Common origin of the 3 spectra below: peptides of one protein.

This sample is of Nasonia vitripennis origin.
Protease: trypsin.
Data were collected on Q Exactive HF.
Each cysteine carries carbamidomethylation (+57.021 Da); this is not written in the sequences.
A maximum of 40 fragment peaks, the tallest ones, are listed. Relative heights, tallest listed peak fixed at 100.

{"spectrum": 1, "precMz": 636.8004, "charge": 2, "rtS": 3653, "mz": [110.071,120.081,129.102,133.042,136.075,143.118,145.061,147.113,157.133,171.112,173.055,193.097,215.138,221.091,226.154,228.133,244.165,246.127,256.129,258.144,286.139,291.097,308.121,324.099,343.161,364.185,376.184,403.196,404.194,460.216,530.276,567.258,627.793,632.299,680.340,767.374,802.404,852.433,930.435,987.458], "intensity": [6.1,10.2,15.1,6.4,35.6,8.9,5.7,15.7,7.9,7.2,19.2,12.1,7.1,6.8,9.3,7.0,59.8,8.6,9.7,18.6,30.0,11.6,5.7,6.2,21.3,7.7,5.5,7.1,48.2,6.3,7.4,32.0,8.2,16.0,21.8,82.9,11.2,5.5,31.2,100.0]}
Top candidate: DGLGYSLYCPK
Chance of being right: 99%
Peaks accounted for: 987.458 -> y8; 767.374 -> y6; 244.165 -> y2; 404.194 -> y3; 136.075 -> imm(Y); 567.258 -> y4; 930.435 -> y7; 286.139 -> b3; 680.340 -> y5; 343.161 -> b4; 173.055 -> b2; 258.144 -> a3; 147.113 -> y1; 129.102 -> y1-H2O; 193.097 -> GY-CO internal; 226.154 -> y2-H2O; 143.118 -> GL-CO internal; 627.793 -> precursor-H2O^2; 364.185 -> YSL internal; 171.112 -> GL internal; 228.133 -> GLG internal; 221.091 -> GY internal; 133.042 -> imm(C(cam)); 324.099 -> YC internal; 308.121 -> GYS internal; 145.061 -> a2

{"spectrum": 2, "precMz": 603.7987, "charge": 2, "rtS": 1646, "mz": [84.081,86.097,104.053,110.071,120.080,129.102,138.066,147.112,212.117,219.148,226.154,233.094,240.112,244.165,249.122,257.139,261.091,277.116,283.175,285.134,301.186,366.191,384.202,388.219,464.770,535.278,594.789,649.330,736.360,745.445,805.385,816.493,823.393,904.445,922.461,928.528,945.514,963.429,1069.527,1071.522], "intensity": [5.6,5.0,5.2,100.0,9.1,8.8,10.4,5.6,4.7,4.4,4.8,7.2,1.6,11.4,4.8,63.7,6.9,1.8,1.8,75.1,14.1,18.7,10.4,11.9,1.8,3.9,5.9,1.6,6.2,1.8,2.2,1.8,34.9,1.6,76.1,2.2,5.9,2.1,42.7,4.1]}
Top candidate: HFVSSNFSGPK
Chance of being right: 99%
Peaks accounted for: 110.071 -> imm(H); 922.461 -> y9; 285.134 -> b2; 257.139 -> a2; 1069.527 -> y10; 823.393 -> y8; 366.191 -> b3-H2O; 301.186 -> y3; 388.219 -> y4; 244.165 -> y2; 384.202 -> b3; 120.080 -> imm(F); 129.102 -> y1-H2O; 736.360 -> y7; 594.789 -> precursor-H2O^2; 147.112 -> y1; 84.081 -> imm(K-NH3); 226.154 -> y2-H2O; 805.385 -> y8-H2O; 963.429 -> b9; 283.175 -> y3-H2O; 904.445 -> y9-H2O; 649.330 -> y6

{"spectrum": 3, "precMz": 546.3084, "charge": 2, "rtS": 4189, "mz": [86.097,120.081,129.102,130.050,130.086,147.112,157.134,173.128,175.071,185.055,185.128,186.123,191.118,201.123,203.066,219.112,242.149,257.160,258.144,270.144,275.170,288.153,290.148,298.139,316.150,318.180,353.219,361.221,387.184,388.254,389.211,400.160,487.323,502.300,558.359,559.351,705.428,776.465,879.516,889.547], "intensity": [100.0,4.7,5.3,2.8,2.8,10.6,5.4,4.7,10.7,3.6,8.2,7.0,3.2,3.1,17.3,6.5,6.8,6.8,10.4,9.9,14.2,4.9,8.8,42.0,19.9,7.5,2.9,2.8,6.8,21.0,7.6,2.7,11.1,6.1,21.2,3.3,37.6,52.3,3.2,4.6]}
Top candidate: DSIAFAVLQK
Chance of being right: 99%
Peaks accounted for: 86.097 -> imm(L/I); 776.465 -> y7; 298.139 -> b3-H2O; 705.428 -> y6; 558.359 -> y5; 388.254 -> y3; 316.150 -> b3; 203.066 -> b2; 275.170 -> y2; 487.323 -> y4; 175.071 -> a2; 147.112 -> y1; 258.144 -> y2-NH3; 290.148 -> AFA internal; 185.128 -> IA internal; 318.180 -> FAV internal; 387.184 -> b4; 242.149 -> LQ internal; 257.160 -> y2-H2O; 219.112 -> AF internal; 157.134 -> IA-CO internal; 129.102 -> y1-H2O; 288.153 -> a3; 120.081 -> imm(F); 173.128 -> SI-CO internal; 889.547 -> y8; 185.055 -> b2-H2O; 191.118 -> AF-CO internal; 201.123 -> SI internal; 353.219 -> y6^2; 130.086 -> y1-NH3

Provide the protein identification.
Cytochrome b-c1 complex subunit 2, mitochondrial (100124277, A0A7M6UFT2).

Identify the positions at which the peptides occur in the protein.
DGLGYSLYCPK (177-187), HFVSSNFSGPK (200-210), DSIAFAVLQK (274-283).

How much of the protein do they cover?
The sequence coverage is 32 of 441 residues, equal to 7%.